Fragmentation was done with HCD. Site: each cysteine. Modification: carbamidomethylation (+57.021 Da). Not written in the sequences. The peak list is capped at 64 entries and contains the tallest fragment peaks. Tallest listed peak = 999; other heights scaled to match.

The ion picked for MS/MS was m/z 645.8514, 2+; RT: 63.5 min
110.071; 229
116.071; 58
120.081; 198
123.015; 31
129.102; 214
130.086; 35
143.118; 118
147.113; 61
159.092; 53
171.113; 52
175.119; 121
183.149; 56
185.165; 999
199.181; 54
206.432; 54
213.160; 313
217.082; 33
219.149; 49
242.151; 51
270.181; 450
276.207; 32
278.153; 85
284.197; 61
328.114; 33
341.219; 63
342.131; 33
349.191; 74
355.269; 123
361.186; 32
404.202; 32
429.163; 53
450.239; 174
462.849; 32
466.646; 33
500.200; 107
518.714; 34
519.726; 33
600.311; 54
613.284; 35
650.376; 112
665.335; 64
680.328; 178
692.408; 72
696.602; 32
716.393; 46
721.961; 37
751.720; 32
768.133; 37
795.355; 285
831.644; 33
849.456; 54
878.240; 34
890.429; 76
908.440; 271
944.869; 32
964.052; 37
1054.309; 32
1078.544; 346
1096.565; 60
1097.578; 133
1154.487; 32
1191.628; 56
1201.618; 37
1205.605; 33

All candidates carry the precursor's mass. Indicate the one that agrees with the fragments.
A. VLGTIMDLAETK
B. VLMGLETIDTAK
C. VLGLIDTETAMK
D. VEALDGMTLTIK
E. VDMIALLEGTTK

Answer: C
The b and y ion matches total 6 for A, 4 for B, 11 for C, 2 for D and 2 for E.

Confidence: 99%
Ion assignments: 185.165 = a2, 270.181 = b3, 1078.544 = y10, 213.160 = b2, 795.355 = y7, 908.440 = y8, 129.102 = y1-H2O, 680.328 = y6, 450.239 = y4, 143.118 = internal LG-CO, 278.153 = y2, 890.429 = y8-H2O, 349.191 = y3, 147.113 = y1, 284.197 = internal LGL, 1191.628 = y11, 171.113 = internal LG, 130.086 = y1-NH3, 217.082 = internal DT